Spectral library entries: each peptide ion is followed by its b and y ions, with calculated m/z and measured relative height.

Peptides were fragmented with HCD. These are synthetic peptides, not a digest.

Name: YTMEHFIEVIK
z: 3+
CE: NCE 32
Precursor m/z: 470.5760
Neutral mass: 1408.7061
idx,m/z,height,assignment
1,147.113,999,y1
2,260.197,520,y2
3,265.118,193,b2
4,331.634,30,b5²⁺
5,359.265,219,y3
6,374.734,17,y6²⁺
7,396.159,73,b3
8,443.263,974,y7²⁺
9,488.308,286,y4
10,507.785,237,y8²⁺
11,573.305,485,y9²⁺
12,601.392,365,y5
13,623.829,728,y10²⁺
14,662.260,55,b5
15,748.460,540,y6
16,809.329,53,b6
17,885.519,286,y7
18,922.413,26,b7
19,1014.562,224,y8
20,1051.455,78,b8
21,1150.524,17,b9

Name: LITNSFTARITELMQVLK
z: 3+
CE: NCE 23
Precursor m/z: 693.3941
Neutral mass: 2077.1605
idx,m/z,height,assignment
1,147.113,31,y1
2,227.175,251,b2
3,244.166,9,y4²⁺
4,260.197,9,y2
5,328.223,34,b3
6,502.780,12,b9²⁺
7,529.298,8,b5
8,559.322,9,b10²⁺
9,609.846,7,b11²⁺
10,615.866,7,y10²⁺
11,674.367,41,b12²⁺
12,676.366,11,b6
13,701.908,45,y12²⁺
14,731.448,21,y6
15,775.442,74,y13²⁺
16,818.958,83,y14²⁺
17,860.491,27,y7
18,875.980,117,y15²⁺
19,909.993,31,b16²⁺
20,926.503,999,y16²⁺
21,961.539,26,y8
22,983.046,50,y17²⁺

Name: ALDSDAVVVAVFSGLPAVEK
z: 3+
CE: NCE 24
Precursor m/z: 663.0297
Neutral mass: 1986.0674
idx,m/z,height,assignment
1,147.113,32,y1
2,185.128,362,b2
3,276.155,107,y2
4,300.155,112,b3
5,400.729,44,y8²⁺
6,446.261,56,y4
7,474.263,243,y9²⁺
8,502.214,38,b5
9,543.314,630,y5
10,573.251,60,b6
11,656.398,149,y6
12,672.320,218,b7
13,713.419,906,y7
14,771.388,272,b8
15,800.451,957,y8
16,870.457,263,b9
17,941.494,573,b10
18,947.520,999,y9
19,1040.562,273,b11
20,1046.588,263,y10
21,1117.625,158,y11
22,1216.694,81,y12
23,1315.762,52,y13

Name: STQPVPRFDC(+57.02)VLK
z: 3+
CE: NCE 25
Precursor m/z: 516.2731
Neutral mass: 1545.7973
idx,m/z,height,assignment
1,147.113,17,y1
2,189.087,76,b2
3,260.197,11,y2
4,317.146,13,b3
5,359.265,1,y3
6,414.198,1,b4
7,469.250,7,y7²⁺
8,517.776,99,y8²⁺
9,519.296,15,y4
10,567.310,19,y9²⁺
11,594.777,1,b10²⁺
12,615.837,999,y10²⁺
13,634.323,2,y5
14,679.866,223,y11²⁺
15,730.390,10,y12²⁺
16,781.391,1,y6
17,1034.545,8,y8
18,1133.614,1,y9

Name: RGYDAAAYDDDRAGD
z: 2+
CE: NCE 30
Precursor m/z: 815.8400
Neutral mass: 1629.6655
idx,m/z,height,assignment
1,191.066,54,y2
2,418.204,500,y4
3,492.215,857,b9²⁺
4,492.220,857,b4
5,533.231,999,y5
6,634.294,68,b6
7,648.258,374,y6
8,685.292,220,b12²⁺
9,705.331,127,b7
10,720.811,68,b13²⁺
11,749.321,109,b14²⁺
12,868.395,75,b8
13,983.422,327,b9
14,1098.449,622,b10
15,1139.460,530,y11
16,1213.476,244,b11

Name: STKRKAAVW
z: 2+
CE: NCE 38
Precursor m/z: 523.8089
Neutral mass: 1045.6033
idx,m/z,height,assignment
1,159.095,312,imm. W
2,189.087,48,b2
3,205.097,717,y1
4,304.166,168,y2
5,372.230,374,b7²⁺
6,421.764,999,b8²⁺
7,429.769,40,y7²⁺
8,473.283,79,b4
9,480.293,27,y8²⁺
10,601.378,102,b5
11,672.415,188,b6
12,730.436,35,y6
13,743.452,611,b7
14,842.521,518,b8
15,858.531,99,y7

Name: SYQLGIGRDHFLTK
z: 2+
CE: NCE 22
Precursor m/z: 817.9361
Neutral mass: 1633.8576
idx,m/z,height,assignment
1,248.160,309,y2
2,361.245,228,y3
3,508.313,155,y4
4,637.817,196,b11²⁺
5,645.372,565,y5
6,662.351,155,b6
7,694.359,999,b12²⁺
8,744.883,864,b13²⁺
9,774.420,150,y13²⁺
10,973.521,227,y8
11,990.500,622,b9
12,1143.627,170,y10
13,1256.711,141,y11
14,1387.712,361,b12

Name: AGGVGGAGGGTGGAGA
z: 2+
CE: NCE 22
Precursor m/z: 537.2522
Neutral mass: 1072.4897
idx,m/z,height,assignment
1,129.066,90,b2
2,147.076,999,y2
3,186.087,128,b3
4,218.114,163,y3
5,275.135,93,y4
6,285.156,224,b4
7,332.156,145,y5
8,342.177,114,b5
9,399.199,107,b6
10,433.204,64,y6
11,470.236,331,b7
12,490.226,89,y7
13,527.257,86,b8
14,547.247,117,y8
15,584.279,55,b9
16,604.269,304,y9
17,641.300,41,b10
18,675.306,81,y10
19,732.327,99,y11
20,742.348,98,b11
21,789.349,256,y12
22,799.369,56,b12
23,856.391,388,b13
24,927.428,660,b14
25,984.449,139,b15

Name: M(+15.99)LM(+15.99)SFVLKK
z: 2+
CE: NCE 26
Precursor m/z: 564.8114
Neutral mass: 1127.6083
idx,m/z,height,assignment
1,147.113,654,y1
2,261.127,437,b2
3,275.208,370,y2
4,388.292,317,y3
5,408.162,268,b3
6,434.752,122,y7²⁺
7,487.360,140,y4
8,491.294,161,y8²⁺
9,634.429,116,y5
10,642.263,136,b5
11,721.461,620,y6
12,741.331,304,b6
13,854.415,217,b7
14,868.496,999,y7
15,981.580,108,y8
16,982.510,110,b8

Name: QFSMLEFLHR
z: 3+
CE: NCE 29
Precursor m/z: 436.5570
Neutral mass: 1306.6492
idx,m/z,height,assignment
1,156.593,50,y2²⁺
2,175.119,344,y1
3,213.135,58,y3²⁺
4,276.134,39,b2
5,286.669,171,y4²⁺
6,312.178,576,y2
7,351.190,85,y5²⁺
8,363.166,36,b3
9,407.732,341,y6²⁺
10,425.262,589,y3
11,473.252,99,y7²⁺
12,494.207,12,b4
13,516.768,155,y8²⁺
14,572.330,999,y4
15,701.373,730,y5
16,814.457,381,y6
17,945.497,37,y7

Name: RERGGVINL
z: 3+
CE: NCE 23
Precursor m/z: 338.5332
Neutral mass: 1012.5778
idx,m/z,height,assignment
1,132.102,81,y1
2,246.145,11,y2
3,250.140,2,b4²⁺
4,278.651,20,b5²⁺
5,286.151,2,b2
6,328.185,658,b6²⁺
7,384.727,348,b7²⁺
8,441.749,999,b8²⁺
9,442.252,412,b3
10,655.363,10,b6
11,768.448,5,b7